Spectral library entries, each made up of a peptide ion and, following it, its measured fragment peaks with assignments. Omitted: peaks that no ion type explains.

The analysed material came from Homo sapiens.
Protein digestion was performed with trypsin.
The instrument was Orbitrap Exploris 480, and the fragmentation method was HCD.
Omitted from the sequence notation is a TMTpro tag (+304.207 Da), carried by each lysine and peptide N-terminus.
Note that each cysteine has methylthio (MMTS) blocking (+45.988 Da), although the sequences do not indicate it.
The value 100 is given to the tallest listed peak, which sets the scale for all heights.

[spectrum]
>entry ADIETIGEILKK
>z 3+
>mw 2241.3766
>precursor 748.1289
300.156		11 (internal-IGE)
305.215		64 (tag ion)
348.257		12 (a_1)
376.253		24 (b_1)
451.320		64 (y_1)
491.278		100 (b_2)
555.399		14 (y_4 2+)
576.367		8 (a_3)
604.362		24 (b_3)
733.406		53 (b_4)
816.440		17 (b_5-H2O)
834.453		51 (b_5)
883.625		18 (y_2)
929.527		23 (b_6-H2O)
934.075		8 (y_11 2+)
947.537		22 (b_6)
996.704		15 (y_3)
1133.600		22 (b_8)
1295.862		23 (y_6)
Certainty: 99%